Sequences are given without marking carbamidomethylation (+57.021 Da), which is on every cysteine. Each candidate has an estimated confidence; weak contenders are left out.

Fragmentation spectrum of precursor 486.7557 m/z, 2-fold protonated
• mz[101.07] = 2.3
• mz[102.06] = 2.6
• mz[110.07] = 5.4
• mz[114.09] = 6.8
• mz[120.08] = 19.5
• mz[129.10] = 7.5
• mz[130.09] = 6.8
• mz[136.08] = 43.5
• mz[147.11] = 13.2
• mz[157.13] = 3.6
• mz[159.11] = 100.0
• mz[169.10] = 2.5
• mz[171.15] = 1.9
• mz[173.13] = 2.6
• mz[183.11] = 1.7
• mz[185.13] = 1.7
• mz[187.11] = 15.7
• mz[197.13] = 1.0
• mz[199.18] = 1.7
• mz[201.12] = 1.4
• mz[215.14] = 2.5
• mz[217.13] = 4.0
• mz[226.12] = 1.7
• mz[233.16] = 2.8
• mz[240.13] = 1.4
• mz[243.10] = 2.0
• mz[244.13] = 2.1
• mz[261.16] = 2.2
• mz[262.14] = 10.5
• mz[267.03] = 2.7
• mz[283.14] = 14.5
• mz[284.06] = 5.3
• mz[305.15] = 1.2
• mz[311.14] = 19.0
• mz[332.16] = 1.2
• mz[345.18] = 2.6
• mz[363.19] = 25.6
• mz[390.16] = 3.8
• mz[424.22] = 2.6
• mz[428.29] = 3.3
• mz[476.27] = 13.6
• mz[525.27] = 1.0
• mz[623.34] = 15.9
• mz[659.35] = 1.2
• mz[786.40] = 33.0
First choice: SVYFITDK (confidence 0.99)
Modifications: none | Molecular formula: C46H69N9O14 | Calculated mass: 971.4964 Da | Precursor error: +0.5 ppm | Intensity explained: 86% | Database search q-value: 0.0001 | Protein match: Glycoprotein (transmembrane) nmb (gpnmb, E7F7J7) | Protein's organism: Danio rerio | Observed mass: 971.497 Da | Stretches of unproven order: S1-V2
What each peak is: 120.08 (immonium F); 129.10 (y1-H2O); 130.09 (y1-NH3); 136.08 (immonium Y); 147.11 (y1); 159.11 (a2); 169.10 (b2-H2O); 187.11 (b2); 197.13 (internal-IT-H2O); 215.14 (internal-IT); 233.16 (internal-FI-CO); 244.13 (y2-H2O); 261.16 (internal-FI); 262.14 (y2); 283.14 (internal-YF-CO); 311.14 (internal-YF); 332.16 (b3-H2O); 345.18 (y3-H2O); 363.19 (y3); 424.22 (internal-YFI); 476.27 (y4); 525.27 (internal-YFIT); 623.34 (y5); 786.40 (y6)

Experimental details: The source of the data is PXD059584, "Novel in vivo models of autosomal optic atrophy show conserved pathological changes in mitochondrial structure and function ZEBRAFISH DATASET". The sample derives from Danio rerio. The proteins underwent trypsin digestion. For these measurements the instrument was Q Exactive. The peak lists were processed by MaxQuant, which moves fragments of known charge to their 1+ m/z.